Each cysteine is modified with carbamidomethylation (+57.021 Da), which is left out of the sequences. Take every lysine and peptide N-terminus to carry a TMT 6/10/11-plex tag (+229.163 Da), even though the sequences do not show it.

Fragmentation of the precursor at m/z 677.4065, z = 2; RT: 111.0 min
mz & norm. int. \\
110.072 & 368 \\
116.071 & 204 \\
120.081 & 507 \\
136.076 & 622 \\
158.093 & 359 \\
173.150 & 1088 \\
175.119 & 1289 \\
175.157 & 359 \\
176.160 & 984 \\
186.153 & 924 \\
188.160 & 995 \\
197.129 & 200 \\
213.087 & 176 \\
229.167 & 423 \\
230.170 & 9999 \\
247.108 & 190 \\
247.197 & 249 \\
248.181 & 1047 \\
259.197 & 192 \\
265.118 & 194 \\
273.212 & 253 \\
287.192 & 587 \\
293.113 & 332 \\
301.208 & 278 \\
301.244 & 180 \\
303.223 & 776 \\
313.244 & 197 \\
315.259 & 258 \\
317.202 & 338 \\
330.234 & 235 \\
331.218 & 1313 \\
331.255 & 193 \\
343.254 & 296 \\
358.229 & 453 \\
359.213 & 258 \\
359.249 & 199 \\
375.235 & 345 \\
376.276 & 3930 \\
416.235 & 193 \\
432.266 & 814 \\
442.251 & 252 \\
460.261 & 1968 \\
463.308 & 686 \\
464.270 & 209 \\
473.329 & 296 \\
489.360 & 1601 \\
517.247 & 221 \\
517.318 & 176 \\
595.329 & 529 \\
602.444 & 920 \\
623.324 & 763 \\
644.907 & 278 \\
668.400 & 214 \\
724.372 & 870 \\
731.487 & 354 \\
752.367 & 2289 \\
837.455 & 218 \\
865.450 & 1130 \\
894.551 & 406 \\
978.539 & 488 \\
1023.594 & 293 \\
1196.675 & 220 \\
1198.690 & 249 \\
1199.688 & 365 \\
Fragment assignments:
376.276 y1+ +K
489.360 y2+ +I
602.444 y3+ +I
731.487 y4+ +E
894.551 y5+ +Y
1023.594 y6+ +E
331.218 b1+ +T
460.261 b2+ +E
623.324 b3+ +Y
752.367 b4+ +E
865.450 b5+ +I
978.539 b6+ +I
359.249 y1-NH3+
442.251 b2-H2O+
303.223 a1+
432.266 a2+
595.329 a3+
724.372 a4+
837.455 a5+
668.400 p-H2O++
265.118 internal EY-CO
293.113 internal EY
136.076 imm Y
230.170 cleaved tag
Ranking:
#1 TEYEIIK (99%)
Molecular formula: C57[13C]8H106N10[15N]2O18
Monoisotopic mass: 1352.7957 Da
Explained intensity: 65%

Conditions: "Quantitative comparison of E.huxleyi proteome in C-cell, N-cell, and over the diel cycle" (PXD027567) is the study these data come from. The biological material was derived from Emiliania huxleyi. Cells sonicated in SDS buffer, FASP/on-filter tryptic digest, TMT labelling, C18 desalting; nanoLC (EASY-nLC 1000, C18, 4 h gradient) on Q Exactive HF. Digest: trypsin. Spectra were recorded on Q Exactive HF using HCD fragmentation.